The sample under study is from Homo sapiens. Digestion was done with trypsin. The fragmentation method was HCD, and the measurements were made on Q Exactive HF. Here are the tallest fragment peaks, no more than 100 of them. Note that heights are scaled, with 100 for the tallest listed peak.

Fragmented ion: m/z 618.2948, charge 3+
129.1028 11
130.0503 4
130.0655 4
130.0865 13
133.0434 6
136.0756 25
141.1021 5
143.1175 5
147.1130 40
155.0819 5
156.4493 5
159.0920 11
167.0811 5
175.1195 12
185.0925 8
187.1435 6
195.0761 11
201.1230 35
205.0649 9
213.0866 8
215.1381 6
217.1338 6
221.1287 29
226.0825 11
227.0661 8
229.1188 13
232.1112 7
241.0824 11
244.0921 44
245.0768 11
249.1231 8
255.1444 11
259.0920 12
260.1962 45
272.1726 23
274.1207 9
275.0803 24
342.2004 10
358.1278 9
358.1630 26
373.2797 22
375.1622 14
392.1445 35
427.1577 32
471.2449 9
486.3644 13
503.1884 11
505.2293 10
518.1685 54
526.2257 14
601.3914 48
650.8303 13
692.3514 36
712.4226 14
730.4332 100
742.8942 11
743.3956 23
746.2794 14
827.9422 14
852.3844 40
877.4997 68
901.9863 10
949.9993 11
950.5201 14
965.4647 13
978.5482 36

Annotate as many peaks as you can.
129.1028 y1-18
130.0865 y1-17
133.0434 C(cam) immonium
147.1130 y1
187.1435 y3(2+)
201.1230 VE-28 internal
221.1287 TF-28 internal
226.0825 b2-18
227.0661 b2-17
229.1188 VE internal
241.0824 EE-18 internal
244.0921 b2
245.0768 ED internal
249.1231 TF internal
259.0920 EE internal
260.1962 y2
275.0803 NC[+57.0215] internal
342.2004 DLL internal
358.1630 VEE internal
373.2797 y3
392.1445 FED internal
471.2449 EDLL internal
486.3644 y4
503.1884 ENC[+57.0215]V internal
505.2293 FEDL internal
518.1685 b4
601.3914 y5
712.4226 y6-18
730.4332 y6
746.2794 b6
877.4997 y7
978.5482 y8

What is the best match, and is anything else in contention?
NENC[+57.0215]VEETFEDLLLK
Estimated confidence: 99%

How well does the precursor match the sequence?
The calculated m/z equals 618.2926; accordingly, the error equals +3.5 ppm.